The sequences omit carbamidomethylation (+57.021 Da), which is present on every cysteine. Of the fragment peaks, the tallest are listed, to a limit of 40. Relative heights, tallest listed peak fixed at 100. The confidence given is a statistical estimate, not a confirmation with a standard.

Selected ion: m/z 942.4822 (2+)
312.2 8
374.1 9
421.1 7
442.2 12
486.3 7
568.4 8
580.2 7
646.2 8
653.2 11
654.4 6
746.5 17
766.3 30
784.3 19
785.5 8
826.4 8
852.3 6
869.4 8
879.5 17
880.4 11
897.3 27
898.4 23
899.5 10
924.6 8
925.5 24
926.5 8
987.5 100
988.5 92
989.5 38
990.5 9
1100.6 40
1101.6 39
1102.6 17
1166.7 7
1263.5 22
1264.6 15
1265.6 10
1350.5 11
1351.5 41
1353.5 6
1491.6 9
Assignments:
* 421.1 = b4
* 646.2 = y5
* 766.3 = b7-18
* 784.3 = b7
* 785.5 = b7 isotope
* 869.4 = a8
* 879.5 = b8-18
* 880.4 = b8-18 isotope
* 897.3 = b8
* 987.5 = y8
* 1100.6 = y9
* 1263.5 = y10
* 1264.6 = y10 isotope
* 1350.5 = y11
Best hit: YAADLSYLPLMQELEK
Estimated probability: 90%
Also possible: none
PTMs: none
Elemental formula: C86H134N18O27S
Mass error: +5.9 ppm
Bonds covered: 6 of 15
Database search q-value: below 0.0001
Observed mass: 1882.950 Da
Residues whose order the peaks leave open: Y1-D4, P9-M11, Q12-K16

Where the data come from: Organism(s): Escherichia coli. The study compares the proteome of Escherichia coli in exponential growth in LB with cells that were suddenly shifted to carbon-free M9 salts for 4 hours. Each condition has two biological replicates, analysed label-free. The sample: material: cells. Enzymatic digestion was performed using trypsin. Tandem mass spectra were obtained on LTQ Orbitrap Elite by means of CID fragmentation. Low-resolution MS/MS; allow 0.5 m/z on fragment masses.